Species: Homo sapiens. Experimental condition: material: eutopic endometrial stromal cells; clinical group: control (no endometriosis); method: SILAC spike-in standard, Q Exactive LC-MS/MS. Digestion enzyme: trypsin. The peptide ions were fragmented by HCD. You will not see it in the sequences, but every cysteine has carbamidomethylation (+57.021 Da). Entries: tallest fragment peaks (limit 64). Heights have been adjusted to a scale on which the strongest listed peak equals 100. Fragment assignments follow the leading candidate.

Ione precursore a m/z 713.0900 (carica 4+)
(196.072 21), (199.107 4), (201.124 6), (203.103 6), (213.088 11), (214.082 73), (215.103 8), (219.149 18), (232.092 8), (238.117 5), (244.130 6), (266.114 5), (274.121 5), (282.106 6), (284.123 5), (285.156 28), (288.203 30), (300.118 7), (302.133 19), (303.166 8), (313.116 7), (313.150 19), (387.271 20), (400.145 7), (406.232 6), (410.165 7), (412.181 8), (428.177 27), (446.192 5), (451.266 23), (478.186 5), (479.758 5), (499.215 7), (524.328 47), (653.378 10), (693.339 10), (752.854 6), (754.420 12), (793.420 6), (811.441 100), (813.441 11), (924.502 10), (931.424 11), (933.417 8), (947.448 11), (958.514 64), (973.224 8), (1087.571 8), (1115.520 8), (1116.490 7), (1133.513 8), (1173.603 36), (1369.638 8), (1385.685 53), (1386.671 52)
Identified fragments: y7 at 811.441, b3-H2O at 214.082, y8 at 958.514, y12 at 1385.685, y4 at 524.328, y10 at 1173.603, y2 at 288.203, b5-H2O at 428.177, y3 at 387.271, internal SVD at 302.133, b4-H2O at 313.150, y6 at 754.420, internal PD at 213.088, b10-NH3 at 947.448, y12 2+ at 693.339, y5 at 653.378, internal VD at 215.103, b3 at 232.092, b6-H2O at 499.215, internal PDS at 300.118, y7-H2O at 793.420, y7 2+ at 406.232, internal PDS-H2O at 282.106, internal TT at 203.103, internal DAP at 284.123, y8 2+ at 479.758, b5 at 446.192, internal TP at 199.107
Peptide: GSSVDAPPRPCHTTPDSQFGTEHVLR via the M+1 peak (0.90)
Modifications: only the fixed ones | Molecular formula: C120H186N38O41S | Calculated monoisotopic mass: 2847.3358 Da | Species: Homo sapiens